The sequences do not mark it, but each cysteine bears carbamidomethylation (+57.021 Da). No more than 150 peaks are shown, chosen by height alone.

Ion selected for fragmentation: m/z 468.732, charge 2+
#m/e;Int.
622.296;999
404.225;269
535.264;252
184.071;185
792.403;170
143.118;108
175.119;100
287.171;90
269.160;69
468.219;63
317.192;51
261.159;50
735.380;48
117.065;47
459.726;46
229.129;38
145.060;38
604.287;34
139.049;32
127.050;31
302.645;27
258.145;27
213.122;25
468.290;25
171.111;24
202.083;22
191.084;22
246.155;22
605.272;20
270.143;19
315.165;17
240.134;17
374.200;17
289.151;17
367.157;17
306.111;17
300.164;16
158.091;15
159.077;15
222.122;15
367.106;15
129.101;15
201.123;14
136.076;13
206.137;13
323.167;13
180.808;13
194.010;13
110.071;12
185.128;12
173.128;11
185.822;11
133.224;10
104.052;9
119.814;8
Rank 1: GSGLSMSAAR, probability 0.99
Order not fixed by the main ion series: G1-S2
Marked peaks: 175.12 = y1, 246.16 = y2, 317.19 = y3, 404.23 = y4, 535.26 = y5, 622.30 = y6, 735.38 = y7, 792.40 = y8, 145.06 = b2, 202.08 = b3, 315.17 = b4, 158.09 = y1-NH3, 229.13 = y2-NH3, 300.16 = y3-NH3, 604.29 = y6-H2O, 605.27 = y6-NH3, 302.65 = y6-H2O(2+), 127.05 = b2-H2O, 184.07 = b3-H2O, 117.07 = a2, 287.17 = a4, 459.73 = parent-H2O(2+), 143.12 = int GL-CO, 159.08 = int SA, 171.11 = int GL, 173.13 = int LS-CO, 201.12 = int LS, 240.13 = int SGL-H2O, 258.15 = int SGL, 306.11 = int SMS, 104.05 = imm M

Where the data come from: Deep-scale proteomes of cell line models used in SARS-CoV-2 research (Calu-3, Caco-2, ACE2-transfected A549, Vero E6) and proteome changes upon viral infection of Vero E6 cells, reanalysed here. The sample was digested using trypsin. Acquisition instrument: Orbitrap Fusion Lumos.